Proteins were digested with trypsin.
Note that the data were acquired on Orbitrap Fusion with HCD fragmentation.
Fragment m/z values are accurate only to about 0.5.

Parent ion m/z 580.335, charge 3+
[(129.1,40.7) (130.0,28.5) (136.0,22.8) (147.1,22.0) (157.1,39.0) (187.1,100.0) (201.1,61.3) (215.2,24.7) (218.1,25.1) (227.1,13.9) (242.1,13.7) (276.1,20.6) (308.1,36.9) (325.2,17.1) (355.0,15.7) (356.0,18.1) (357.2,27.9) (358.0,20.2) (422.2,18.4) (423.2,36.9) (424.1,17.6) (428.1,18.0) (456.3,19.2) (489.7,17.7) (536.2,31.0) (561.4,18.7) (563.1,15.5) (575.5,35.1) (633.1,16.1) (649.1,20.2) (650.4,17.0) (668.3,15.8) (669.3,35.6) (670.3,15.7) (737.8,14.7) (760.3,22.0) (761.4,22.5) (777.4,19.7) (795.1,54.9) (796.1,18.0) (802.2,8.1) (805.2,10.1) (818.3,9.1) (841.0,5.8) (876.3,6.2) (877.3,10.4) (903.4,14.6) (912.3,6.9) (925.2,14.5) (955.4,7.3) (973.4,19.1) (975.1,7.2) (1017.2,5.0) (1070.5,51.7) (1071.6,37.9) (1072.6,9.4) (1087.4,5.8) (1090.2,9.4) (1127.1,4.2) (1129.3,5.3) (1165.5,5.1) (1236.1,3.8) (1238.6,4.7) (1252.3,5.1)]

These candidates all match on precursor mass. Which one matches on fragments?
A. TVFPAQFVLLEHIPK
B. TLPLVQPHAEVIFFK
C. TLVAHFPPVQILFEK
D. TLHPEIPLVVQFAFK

Which one? C, TLVAHFPPVQILFEK.

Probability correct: 0.99
Fragment annotation:
- y1-H2O, 129.1
- y1, 147.1
- a2, 187.1
- b2, 215.2
- y2, 276.1
- y5++, 325.2
- a4, 357.2
- y3, 423.2
- y4, 536.2
- b6, 669.3
- b6 iso1, 670.3
- y6-NH3, 760.3
- y6, 777.4
- y8, 973.4
- y9, 1070.5
- y9 iso1, 1071.6